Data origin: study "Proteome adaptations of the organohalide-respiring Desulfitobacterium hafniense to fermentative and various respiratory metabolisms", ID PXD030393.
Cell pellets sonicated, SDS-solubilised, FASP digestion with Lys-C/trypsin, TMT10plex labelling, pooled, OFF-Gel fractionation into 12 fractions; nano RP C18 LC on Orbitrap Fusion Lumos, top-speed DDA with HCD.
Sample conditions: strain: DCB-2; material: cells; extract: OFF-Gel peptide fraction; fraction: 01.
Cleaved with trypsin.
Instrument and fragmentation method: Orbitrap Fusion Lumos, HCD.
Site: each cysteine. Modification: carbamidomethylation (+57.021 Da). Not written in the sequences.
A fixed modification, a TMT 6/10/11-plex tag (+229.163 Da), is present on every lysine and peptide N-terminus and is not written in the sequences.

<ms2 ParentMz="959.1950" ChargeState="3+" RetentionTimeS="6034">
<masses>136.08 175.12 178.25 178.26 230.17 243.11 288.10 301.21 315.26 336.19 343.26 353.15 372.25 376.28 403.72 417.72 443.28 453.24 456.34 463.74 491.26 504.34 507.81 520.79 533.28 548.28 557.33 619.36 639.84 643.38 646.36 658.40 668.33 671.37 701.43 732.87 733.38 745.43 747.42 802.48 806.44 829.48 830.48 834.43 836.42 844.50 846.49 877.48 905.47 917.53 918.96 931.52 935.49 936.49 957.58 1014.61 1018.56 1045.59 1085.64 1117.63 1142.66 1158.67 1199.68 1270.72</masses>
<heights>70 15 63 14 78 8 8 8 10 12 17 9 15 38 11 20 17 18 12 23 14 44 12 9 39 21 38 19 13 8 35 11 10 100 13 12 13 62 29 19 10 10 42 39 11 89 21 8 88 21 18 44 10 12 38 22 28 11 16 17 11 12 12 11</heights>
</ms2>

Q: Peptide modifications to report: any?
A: Yes, oxidation on M14.

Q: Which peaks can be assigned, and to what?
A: 376.28 y1; 504.34 y3; 619.36 y4; 747.42 y5; 846.49 y6; 917.53 y7; 1045.59 y8; 1158.67 y9; 533.28 b3; 646.36 b4; 745.43 b5; 844.50 b6; 957.58 b7; 1014.61 b8; 1085.64 b9; 1142.66 b10; 1199.68 b11; 1270.72 b12; 243.11 int GAGG; 230.17 tag ion

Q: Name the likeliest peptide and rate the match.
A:
1. STDIVVIGAGGAGM(+15.99)TAAIQAVQDGAK (secure)